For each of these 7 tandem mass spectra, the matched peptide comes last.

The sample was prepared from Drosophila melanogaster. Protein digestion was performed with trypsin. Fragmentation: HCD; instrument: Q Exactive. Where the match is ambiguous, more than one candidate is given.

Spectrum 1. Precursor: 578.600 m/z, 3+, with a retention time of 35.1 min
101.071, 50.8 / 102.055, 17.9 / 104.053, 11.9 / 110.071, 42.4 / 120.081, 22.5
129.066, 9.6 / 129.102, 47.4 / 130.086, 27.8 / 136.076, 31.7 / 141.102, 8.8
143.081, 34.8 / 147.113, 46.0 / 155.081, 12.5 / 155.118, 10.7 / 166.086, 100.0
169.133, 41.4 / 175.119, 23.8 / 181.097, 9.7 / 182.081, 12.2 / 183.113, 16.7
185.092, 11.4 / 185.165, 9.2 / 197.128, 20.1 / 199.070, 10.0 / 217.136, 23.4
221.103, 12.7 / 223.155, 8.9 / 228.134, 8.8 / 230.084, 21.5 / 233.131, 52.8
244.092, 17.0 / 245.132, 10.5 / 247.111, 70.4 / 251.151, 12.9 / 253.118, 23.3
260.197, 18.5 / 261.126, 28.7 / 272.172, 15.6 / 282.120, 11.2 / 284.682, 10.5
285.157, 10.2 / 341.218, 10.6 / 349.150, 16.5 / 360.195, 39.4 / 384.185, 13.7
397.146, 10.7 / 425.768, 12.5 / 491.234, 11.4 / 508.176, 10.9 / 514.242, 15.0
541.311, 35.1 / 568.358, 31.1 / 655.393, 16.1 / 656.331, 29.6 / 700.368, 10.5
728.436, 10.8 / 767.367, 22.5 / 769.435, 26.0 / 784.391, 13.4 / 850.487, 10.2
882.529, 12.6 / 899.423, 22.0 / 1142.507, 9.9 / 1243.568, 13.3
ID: VM(+15.99)IMTDQDQDGSHIK, probability 99%
Bonds covered: 11 of 14
From protein: DNA topoisomerase 2 (Top2, P15348)
Protein's organism: Drosophila melanogaster
Annotated peaks:
101.071, 50.8 = Q immonium / 102.055, 17.9 = none / 104.053, 11.9 = M immonium / 110.071, 42.4 = H immonium / 120.081, 22.5 = none
129.066, 9.6 = none / 129.102, 47.4 = y1-H2O / 130.086, 27.8 = y1-NH3 / 136.076, 31.7 = none / 141.102, 8.8 = none
143.081, 34.8 = none / 147.113, 46.0 = y1 / 155.081, 12.5 = none / 155.118, 10.7 = none / 166.086, 100.0 = none
169.133, 41.4 = none / 175.119, 23.8 = none / 181.097, 9.7 = none / 182.081, 12.2 = none / 183.113, 16.7 = b2-CH4SO
185.092, 11.4 = none / 185.165, 9.2 = none / 197.128, 20.1 = none / 199.070, 10.0 = none / 217.136, 23.4 = none
221.103, 12.7 = none / 223.155, 8.9 = none / 228.134, 8.8 = none / 230.084, 21.5 = none / 233.131, 52.8 = none
244.092, 17.0 = none / 245.132, 10.5 = none / 247.111, 70.4 = b2 / 251.151, 12.9 = none / 253.118, 23.3 = none
260.197, 18.5 = y2 / 261.126, 28.7 = none / 272.172, 15.6 = none / 282.120, 11.2 = int(GSH) / 284.682, 10.5 = none
285.157, 10.2 = none / 341.218, 10.6 = none / 349.150, 16.5 = none / 360.195, 39.4 = b3 / 384.185, 13.7 = y7-NH3^2+
397.146, 10.7 = int(DGSH) / 425.768, 12.5 = none / 491.234, 11.4 = b4 / 508.176, 10.9 = none / 514.242, 15.0 = y9^2+
541.311, 35.1 = y5 / 568.358, 31.1 = none / 655.393, 16.1 = none / 656.331, 29.6 = y6 / 700.368, 10.5 = none
728.436, 10.8 = none / 767.367, 22.5 = y7-NH3 / 769.435, 26.0 = none / 784.391, 13.4 = y7 / 850.487, 10.2 = none
882.529, 12.6 = none / 899.423, 22.0 = y8 / 1142.507, 9.9 = y10 / 1243.568, 13.3 = none

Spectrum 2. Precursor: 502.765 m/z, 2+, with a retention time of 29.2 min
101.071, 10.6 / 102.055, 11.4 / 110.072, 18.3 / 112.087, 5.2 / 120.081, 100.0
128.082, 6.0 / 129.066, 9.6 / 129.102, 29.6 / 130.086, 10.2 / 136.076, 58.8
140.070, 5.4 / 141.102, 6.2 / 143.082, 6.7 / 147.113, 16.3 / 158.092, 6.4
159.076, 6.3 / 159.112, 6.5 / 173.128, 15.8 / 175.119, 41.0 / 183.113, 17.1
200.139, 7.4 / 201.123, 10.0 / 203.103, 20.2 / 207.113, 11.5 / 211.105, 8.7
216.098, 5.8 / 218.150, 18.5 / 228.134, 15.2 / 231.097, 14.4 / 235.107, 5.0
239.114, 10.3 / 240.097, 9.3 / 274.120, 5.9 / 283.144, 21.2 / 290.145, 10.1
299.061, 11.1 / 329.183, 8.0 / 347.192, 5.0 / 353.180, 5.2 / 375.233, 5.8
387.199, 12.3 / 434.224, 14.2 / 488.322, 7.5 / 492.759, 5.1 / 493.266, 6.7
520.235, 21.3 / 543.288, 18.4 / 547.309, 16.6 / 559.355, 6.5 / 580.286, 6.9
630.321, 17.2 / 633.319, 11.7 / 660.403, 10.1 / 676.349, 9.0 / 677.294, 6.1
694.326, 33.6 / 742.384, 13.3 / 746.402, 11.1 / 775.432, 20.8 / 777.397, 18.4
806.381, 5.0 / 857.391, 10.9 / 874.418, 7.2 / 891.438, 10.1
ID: LNTELSEAK, probability 99%
Bonds covered: 8 of 8
From protein: Nuclear cap-binding protein subunit 1 (Cbp80, Q7K4N3)
Protein's organism: Drosophila melanogaster
Annotated peaks:
101.071, 10.6 = none / 102.055, 11.4 = E immonium / 110.072, 18.3 = none / 112.087, 5.2 = none / 120.081, 100.0 = none
128.082, 6.0 = none / 129.066, 9.6 = none / 129.102, 29.6 = y1-H2O / 130.086, 10.2 = y1-NH3 / 136.076, 58.8 = none
140.070, 5.4 = none / 141.102, 6.2 = none / 143.082, 6.7 = none / 147.113, 16.3 = y1 / 158.092, 6.4 = none
159.076, 6.3 = none / 159.112, 6.5 = none / 173.128, 15.8 = none / 175.119, 41.0 = none / 183.113, 17.1 = none
200.139, 7.4 = a2 / 201.123, 10.0 = y2-NH3 / 203.103, 20.2 = none / 207.113, 11.5 = none / 211.105, 8.7 = b2-NH3
216.098, 5.8 = none / 218.150, 18.5 = y2 / 228.134, 15.2 = b2 / 231.097, 14.4 = none / 235.107, 5.0 = none
239.114, 10.3 = none / 240.097, 9.3 = none / 274.120, 5.9 = none / 283.144, 21.2 = none / 290.145, 10.1 = none
299.061, 11.1 = none / 329.183, 8.0 = b3 / 347.192, 5.0 = y3 / 353.180, 5.2 = none / 375.233, 5.8 = none
387.199, 12.3 = none / 434.224, 14.2 = y4 / 488.322, 7.5 = none / 492.759, 5.1 = none / 493.266, 6.7 = none
520.235, 21.3 = none / 543.288, 18.4 = none / 547.309, 16.6 = y5 / 559.355, 6.5 = none / 580.286, 6.9 = none
630.321, 17.2 = none / 633.319, 11.7 = none / 660.403, 10.1 = none / 676.349, 9.0 = y6 / 677.294, 6.1 = none
694.326, 33.6 = none / 742.384, 13.3 = none / 746.402, 11.1 = none / 775.432, 20.8 = none / 777.397, 18.4 = y7
806.381, 5.0 = none / 857.391, 10.9 = none / 874.418, 7.2 = y8-NH3 / 891.438, 10.1 = y8

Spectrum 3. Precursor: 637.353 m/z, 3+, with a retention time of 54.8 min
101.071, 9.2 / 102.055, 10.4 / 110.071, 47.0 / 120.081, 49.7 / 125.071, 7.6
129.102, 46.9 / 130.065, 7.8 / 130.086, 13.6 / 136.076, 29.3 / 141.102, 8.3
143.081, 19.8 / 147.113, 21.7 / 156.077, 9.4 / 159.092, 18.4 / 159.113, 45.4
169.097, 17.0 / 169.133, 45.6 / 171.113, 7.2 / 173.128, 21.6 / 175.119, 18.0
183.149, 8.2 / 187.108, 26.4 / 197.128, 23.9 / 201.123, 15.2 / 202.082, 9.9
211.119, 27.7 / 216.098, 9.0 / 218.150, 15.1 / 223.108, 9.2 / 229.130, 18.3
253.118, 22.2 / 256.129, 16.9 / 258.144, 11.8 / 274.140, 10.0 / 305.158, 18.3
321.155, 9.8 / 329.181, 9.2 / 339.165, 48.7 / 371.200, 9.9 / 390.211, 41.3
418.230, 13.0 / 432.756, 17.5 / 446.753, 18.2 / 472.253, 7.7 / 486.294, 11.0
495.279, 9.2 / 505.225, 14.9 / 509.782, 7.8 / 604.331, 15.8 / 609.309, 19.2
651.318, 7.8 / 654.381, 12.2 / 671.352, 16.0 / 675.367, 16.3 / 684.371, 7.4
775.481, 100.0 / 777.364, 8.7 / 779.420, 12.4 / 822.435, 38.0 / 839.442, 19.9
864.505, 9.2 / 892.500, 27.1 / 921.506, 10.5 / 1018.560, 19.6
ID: KGGTQHLGLPVFASVAEAK, probability 99%
Bonds covered: 11 of 18
From protein: Succinate--CoA ligase [ADP/GDP-forming] subunit alpha, mitochondrial (Scsalpha1, Q94522)
Protein's organism: Drosophila melanogaster
Annotated peaks:
101.071, 9.2 = Q immonium / 102.055, 10.4 = E immonium / 110.071, 47.0 = H immonium / 120.081, 49.7 = F immonium / 125.071, 7.6 = none
129.102, 46.9 = y1-H2O / 130.065, 7.8 = none / 130.086, 13.6 = y1-NH3 / 136.076, 29.3 = none / 141.102, 8.3 = none
143.081, 19.8 = none / 147.113, 21.7 = y1 / 156.077, 9.4 = none / 159.092, 18.4 = none / 159.113, 45.4 = none
169.097, 17.0 = b2-NH3 / 169.133, 45.6 = none / 171.113, 7.2 = none / 173.128, 21.6 = none / 175.119, 18.0 = none
183.149, 8.2 = none / 187.108, 26.4 = none / 197.128, 23.9 = none / 201.123, 15.2 = y2-NH3 / 202.082, 9.9 = none
211.119, 27.7 = none / 216.098, 9.0 = int(GGT) / 218.150, 15.1 = y2 / 223.108, 9.2 = none / 229.130, 18.3 = none
253.118, 22.2 = none / 256.129, 16.9 = none / 258.144, 11.8 = int(ASV) / 274.140, 10.0 = none / 305.158, 18.3 = b6^2+
321.155, 9.8 = none / 329.181, 9.2 = y3-H2O / 339.165, 48.7 = none / 371.200, 9.9 = none / 390.211, 41.3 = b8^2+
418.230, 13.0 = y4 / 432.756, 17.5 = none / 446.753, 18.2 = b9^2+ / 472.253, 7.7 = b5 / 486.294, 11.0 = none
495.279, 9.2 = b10^2+ / 505.225, 14.9 = none / 509.782, 7.8 = y10^2+ / 604.331, 15.8 = y6 / 609.309, 19.2 = b6
651.318, 7.8 = none / 654.381, 12.2 = none / 671.352, 16.0 = none / 675.367, 16.3 = y7 / 684.371, 7.4 = none
775.481, 100.0 = none / 777.364, 8.7 = none / 779.420, 12.4 = b8 / 822.435, 38.0 = y8 / 839.442, 19.9 = none
864.505, 9.2 = a9 / 892.500, 27.1 = b9 / 921.506, 10.5 = y9 / 1018.560, 19.6 = y10

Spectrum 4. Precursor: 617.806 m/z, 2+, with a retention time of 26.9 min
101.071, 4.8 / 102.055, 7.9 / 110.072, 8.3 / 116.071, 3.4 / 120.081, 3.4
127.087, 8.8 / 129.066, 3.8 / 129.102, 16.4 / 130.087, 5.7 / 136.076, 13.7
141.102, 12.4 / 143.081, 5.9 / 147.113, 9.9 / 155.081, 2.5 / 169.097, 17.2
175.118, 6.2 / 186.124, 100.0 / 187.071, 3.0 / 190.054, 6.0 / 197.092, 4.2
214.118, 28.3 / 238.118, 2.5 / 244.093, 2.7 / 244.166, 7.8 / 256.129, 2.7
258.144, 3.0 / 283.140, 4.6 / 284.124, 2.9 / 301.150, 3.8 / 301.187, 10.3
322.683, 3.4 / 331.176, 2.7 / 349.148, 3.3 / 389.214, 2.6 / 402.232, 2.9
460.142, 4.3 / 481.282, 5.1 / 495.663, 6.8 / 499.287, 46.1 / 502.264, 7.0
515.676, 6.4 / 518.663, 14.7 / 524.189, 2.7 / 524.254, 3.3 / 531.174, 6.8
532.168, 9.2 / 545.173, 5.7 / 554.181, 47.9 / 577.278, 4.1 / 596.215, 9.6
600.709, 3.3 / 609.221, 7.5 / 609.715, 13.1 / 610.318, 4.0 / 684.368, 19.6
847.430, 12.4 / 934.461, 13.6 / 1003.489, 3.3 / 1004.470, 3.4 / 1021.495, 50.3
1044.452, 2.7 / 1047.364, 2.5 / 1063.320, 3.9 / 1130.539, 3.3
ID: NVSSYGQPTGPK, probability 99%
Bonds covered: 9 of 11
From protein: Splicing factor 3A subunit 1 (Sf3a1, Q9VEP9)
Protein's organism: Drosophila melanogaster
Annotated peaks:
101.071, 4.8 = Q immonium / 102.055, 7.9 = none / 110.072, 8.3 = none / 116.071, 3.4 = none / 120.081, 3.4 = none
127.087, 8.8 = int(GP-CO) / 129.066, 3.8 = none / 129.102, 16.4 = y1-H2O / 130.087, 5.7 = y1-NH3 / 136.076, 13.7 = Y immonium
141.102, 12.4 = none / 143.081, 5.9 = none / 147.113, 9.9 = y1 / 155.081, 2.5 = int(GP) / 169.097, 17.2 = none
175.118, 6.2 = none / 186.124, 100.0 = a2 / 187.071, 3.0 = none / 190.054, 6.0 = none / 197.092, 4.2 = b2-NH3
214.118, 28.3 = b2 / 238.118, 2.5 = int(PTG-H2O) / 244.093, 2.7 = none / 244.166, 7.8 = y2 / 256.129, 2.7 = int(PTG)
258.144, 3.0 = none / 283.140, 4.6 = b3-H2O / 284.124, 2.9 = b3-NH3 / 301.150, 3.8 = b3 / 301.187, 10.3 = y3
322.683, 3.4 = none / 331.176, 2.7 = none / 349.148, 3.3 = int(YGQ) / 389.214, 2.6 = none / 402.232, 2.9 = y4
460.142, 4.3 = none / 481.282, 5.1 = none / 495.663, 6.8 = none / 499.287, 46.1 = y5 / 502.264, 7.0 = none
515.676, 6.4 = none / 518.663, 14.7 = none / 524.189, 2.7 = none / 524.254, 3.3 = none / 531.174, 6.8 = none
532.168, 9.2 = none / 545.173, 5.7 = none / 554.181, 47.9 = none / 577.278, 4.1 = none / 596.215, 9.6 = none
600.709, 3.3 = none / 609.221, 7.5 = none / 609.715, 13.1 = none / 610.318, 4.0 = y6-NH3 / 684.368, 19.6 = y7
847.430, 12.4 = y8 / 934.461, 13.6 = y9 / 1003.489, 3.3 = y10-H2O / 1004.470, 3.4 = y10-NH3 / 1021.495, 50.3 = y10
1044.452, 2.7 = none / 1047.364, 2.5 = none / 1063.320, 3.9 = none / 1130.539, 3.3 = none

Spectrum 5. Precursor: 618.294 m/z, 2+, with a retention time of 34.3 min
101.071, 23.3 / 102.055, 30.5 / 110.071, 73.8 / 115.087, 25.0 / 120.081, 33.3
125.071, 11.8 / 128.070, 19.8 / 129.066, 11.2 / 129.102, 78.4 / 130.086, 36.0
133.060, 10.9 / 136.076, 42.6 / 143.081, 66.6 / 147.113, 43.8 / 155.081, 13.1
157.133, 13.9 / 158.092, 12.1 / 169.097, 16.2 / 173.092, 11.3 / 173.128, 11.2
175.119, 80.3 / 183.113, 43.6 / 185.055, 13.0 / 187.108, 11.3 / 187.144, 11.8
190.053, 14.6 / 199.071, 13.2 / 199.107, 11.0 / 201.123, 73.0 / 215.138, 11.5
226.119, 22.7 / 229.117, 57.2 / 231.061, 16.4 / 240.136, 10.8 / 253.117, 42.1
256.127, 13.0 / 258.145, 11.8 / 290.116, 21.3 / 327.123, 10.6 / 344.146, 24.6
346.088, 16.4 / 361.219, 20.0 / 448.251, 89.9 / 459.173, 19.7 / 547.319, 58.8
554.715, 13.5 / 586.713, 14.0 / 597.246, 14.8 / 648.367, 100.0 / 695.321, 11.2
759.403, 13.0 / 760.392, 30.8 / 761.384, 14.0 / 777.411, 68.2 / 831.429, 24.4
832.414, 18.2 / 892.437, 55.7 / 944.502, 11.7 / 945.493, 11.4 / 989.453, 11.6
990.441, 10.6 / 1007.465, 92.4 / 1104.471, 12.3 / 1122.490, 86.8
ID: LDDDETVSSVR, probability 99%
Bonds covered: 9 of 10
Annotated peaks:
101.071, 23.3 = none / 102.055, 30.5 = E immonium / 110.071, 73.8 = none / 115.087, 25.0 = none / 120.081, 33.3 = none
125.071, 11.8 = none / 128.070, 19.8 = none / 129.066, 11.2 = none / 129.102, 78.4 = none / 130.086, 36.0 = none
133.060, 10.9 = none / 136.076, 42.6 = none / 143.081, 66.6 = none / 147.113, 43.8 = none / 155.081, 13.1 = none
157.133, 13.9 = none / 158.092, 12.1 = y1-NH3 / 169.097, 16.2 = int(VS-H2O) / 173.092, 11.3 = none / 173.128, 11.2 = none
175.119, 80.3 = y1 / 183.113, 43.6 = none / 185.055, 13.0 = none / 187.108, 11.3 = int(VS) / 187.144, 11.8 = none
190.053, 14.6 = none / 199.071, 13.2 = none / 199.107, 11.0 = none / 201.123, 73.0 = a2 / 215.138, 11.5 = none
226.119, 22.7 = none / 229.117, 57.2 = b2 / 231.061, 16.4 = int(DD) / 240.136, 10.8 = none / 253.117, 42.1 = none
256.127, 13.0 = none / 258.145, 11.8 = none / 290.116, 21.3 = none / 327.123, 10.6 = none / 344.146, 24.6 = b3
346.088, 16.4 = int(DDD) / 361.219, 20.0 = y3 / 448.251, 89.9 = y4 / 459.173, 19.7 = b4 / 547.319, 58.8 = y5
554.715, 13.5 = none / 586.713, 14.0 = none / 597.246, 14.8 = none / 648.367, 100.0 = y6 / 695.321, 11.2 = none
759.403, 13.0 = y7-H2O / 760.392, 30.8 = none / 761.384, 14.0 = none / 777.411, 68.2 = y7 / 831.429, 24.4 = none
832.414, 18.2 = none / 892.437, 55.7 = y8 / 944.502, 11.7 = none / 945.493, 11.4 = none / 989.453, 11.6 = y9-H2O
990.441, 10.6 = y9-NH3 / 1007.465, 92.4 = y9 / 1104.471, 12.3 = y10-H2O / 1122.490, 86.8 = y10

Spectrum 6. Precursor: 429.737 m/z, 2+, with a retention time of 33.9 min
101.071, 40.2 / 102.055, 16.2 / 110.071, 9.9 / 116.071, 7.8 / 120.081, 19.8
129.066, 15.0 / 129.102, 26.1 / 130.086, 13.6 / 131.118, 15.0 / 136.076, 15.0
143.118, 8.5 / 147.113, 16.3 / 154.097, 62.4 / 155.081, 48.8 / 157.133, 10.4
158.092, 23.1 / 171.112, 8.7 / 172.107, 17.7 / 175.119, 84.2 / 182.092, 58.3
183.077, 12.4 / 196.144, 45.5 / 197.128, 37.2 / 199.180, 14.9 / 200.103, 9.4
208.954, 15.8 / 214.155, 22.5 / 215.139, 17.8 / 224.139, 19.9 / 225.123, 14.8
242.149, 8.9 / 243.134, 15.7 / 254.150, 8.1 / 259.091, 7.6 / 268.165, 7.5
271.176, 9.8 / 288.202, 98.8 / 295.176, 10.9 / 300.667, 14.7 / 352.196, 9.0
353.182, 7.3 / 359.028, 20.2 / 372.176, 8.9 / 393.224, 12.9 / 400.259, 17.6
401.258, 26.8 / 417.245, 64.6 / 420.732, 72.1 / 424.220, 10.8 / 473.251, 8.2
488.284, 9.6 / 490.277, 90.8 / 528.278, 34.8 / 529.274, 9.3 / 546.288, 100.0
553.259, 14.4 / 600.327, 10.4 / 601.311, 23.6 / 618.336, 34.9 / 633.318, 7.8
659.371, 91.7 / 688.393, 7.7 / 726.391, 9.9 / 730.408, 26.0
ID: QALEELR, probability 99%
Bonds covered: 6 of 6
From protein: Exosome complex component 10 homolog (Rrp6, Q9VFF3)
Protein's organism: Drosophila melanogaster
Annotated peaks:
101.071, 40.2 = a1 / 102.055, 16.2 = E immonium / 110.071, 9.9 = none / 116.071, 7.8 = none / 120.081, 19.8 = none
129.066, 15.0 = none / 129.102, 26.1 = none / 130.086, 13.6 = none / 131.118, 15.0 = none / 136.076, 15.0 = none
143.118, 8.5 = none / 147.113, 16.3 = none / 154.097, 62.4 = none / 155.081, 48.8 = none / 157.133, 10.4 = none
158.092, 23.1 = y1-NH3 / 171.112, 8.7 = none / 172.107, 17.7 = a2 / 175.119, 84.2 = y1 / 182.092, 58.3 = b2-H2O
183.077, 12.4 = b2-NH3 / 196.144, 45.5 = none / 197.128, 37.2 = none / 199.180, 14.9 = none / 200.103, 9.4 = b2
208.954, 15.8 = none / 214.155, 22.5 = none / 215.139, 17.8 = int(LE-CO) / 224.139, 19.9 = none / 225.123, 14.8 = int(LE-H2O)
242.149, 8.9 = none / 243.134, 15.7 = int(LE) / 254.150, 8.1 = none / 259.091, 7.6 = int(EE) / 268.165, 7.5 = none
271.176, 9.8 = y2-NH3 / 288.202, 98.8 = y2 / 295.176, 10.9 = b3-H2O / 300.667, 14.7 = none / 352.196, 9.0 = none
353.182, 7.3 = none / 359.028, 20.2 = none / 372.176, 8.9 = int(LEE) / 393.224, 12.9 = none / 400.259, 17.6 = none
401.258, 26.8 = none / 417.245, 64.6 = y3 / 420.732, 72.1 = precursor-H2O^2+ / 424.220, 10.8 = b4-H2O / 473.251, 8.2 = none
488.284, 9.6 = none / 490.277, 90.8 = none / 528.278, 34.8 = y4-H2O / 529.274, 9.3 = none / 546.288, 100.0 = y4
553.259, 14.4 = b5-H2O / 600.327, 10.4 = none / 601.311, 23.6 = none / 618.336, 34.9 = none / 633.318, 7.8 = none
659.371, 91.7 = y5 / 688.393, 7.7 = none / 726.391, 9.9 = none / 730.408, 26.0 = y6

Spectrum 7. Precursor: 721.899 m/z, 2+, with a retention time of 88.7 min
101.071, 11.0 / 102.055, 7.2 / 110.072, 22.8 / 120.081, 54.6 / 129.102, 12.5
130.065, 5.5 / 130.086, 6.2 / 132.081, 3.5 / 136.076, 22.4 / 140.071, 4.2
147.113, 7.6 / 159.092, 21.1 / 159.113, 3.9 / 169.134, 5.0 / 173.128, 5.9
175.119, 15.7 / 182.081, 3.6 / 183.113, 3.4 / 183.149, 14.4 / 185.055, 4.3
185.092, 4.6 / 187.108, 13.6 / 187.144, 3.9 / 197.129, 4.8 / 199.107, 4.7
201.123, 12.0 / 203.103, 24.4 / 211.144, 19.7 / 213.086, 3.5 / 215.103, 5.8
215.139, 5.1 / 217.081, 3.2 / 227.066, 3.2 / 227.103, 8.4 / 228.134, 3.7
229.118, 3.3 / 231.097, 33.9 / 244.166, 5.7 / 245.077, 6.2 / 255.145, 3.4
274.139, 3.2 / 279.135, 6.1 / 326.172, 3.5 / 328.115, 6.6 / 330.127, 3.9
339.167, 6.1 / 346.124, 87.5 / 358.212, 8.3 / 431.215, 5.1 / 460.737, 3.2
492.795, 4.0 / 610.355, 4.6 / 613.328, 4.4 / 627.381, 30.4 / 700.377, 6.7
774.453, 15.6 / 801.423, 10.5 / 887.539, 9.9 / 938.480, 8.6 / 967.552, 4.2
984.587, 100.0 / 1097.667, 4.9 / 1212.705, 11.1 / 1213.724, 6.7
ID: TEDLPLFPILER, probability 99%
Bonds covered: 7 of 11
From protein: ATP-dependent RNA helicase (cg9143, Q6NQY9)
Protein's organism: Drosophila melanogaster
Annotated peaks:
101.071, 11.0 = none / 102.055, 7.2 = E immonium / 110.072, 22.8 = none / 120.081, 54.6 = F immonium / 129.102, 12.5 = none
130.065, 5.5 = none / 130.086, 6.2 = none / 132.081, 3.5 = none / 136.076, 22.4 = none / 140.071, 4.2 = none
147.113, 7.6 = none / 159.092, 21.1 = none / 159.113, 3.9 = none / 169.134, 5.0 = none / 173.128, 5.9 = none
175.119, 15.7 = y1 / 182.081, 3.6 = none / 183.113, 3.4 = none / 183.149, 14.4 = int(LP-CO) / 185.055, 4.3 = none
185.092, 4.6 = none / 187.108, 13.6 = none / 187.144, 3.9 = none / 197.129, 4.8 = none / 199.107, 4.7 = none
201.123, 12.0 = int(DL-CO) / 203.103, 24.4 = a2 / 211.144, 19.7 = int(LP) / 213.086, 3.5 = b2-H2O / 215.103, 5.8 = none
215.139, 5.1 = none / 217.081, 3.2 = int(ED-CO) / 227.066, 3.2 = int(ED-H2O) / 227.103, 8.4 = none / 228.134, 3.7 = none
229.118, 3.3 = int(DL) / 231.097, 33.9 = b2 / 244.166, 5.7 = none / 245.077, 6.2 = int(ED) / 255.145, 3.4 = none
274.139, 3.2 = none / 279.135, 6.1 = none / 326.172, 3.5 = int(DLP) / 328.115, 6.6 = b3-H2O / 330.127, 3.9 = none
339.167, 6.1 = none / 346.124, 87.5 = b3 / 358.212, 8.3 = int(PLF) / 431.215, 5.1 = none / 460.737, 3.2 = none
492.795, 4.0 = y8^2+ / 610.355, 4.6 = y5-NH3 / 613.328, 4.4 = none / 627.381, 30.4 = y5 / 700.377, 6.7 = none
774.453, 15.6 = y6 / 801.423, 10.5 = none / 887.539, 9.9 = y7 / 938.480, 8.6 = none / 967.552, 4.2 = y8-NH3
984.587, 100.0 = y8 / 1097.667, 4.9 = y9 / 1212.705, 11.1 = y10 / 1213.724, 6.7 = none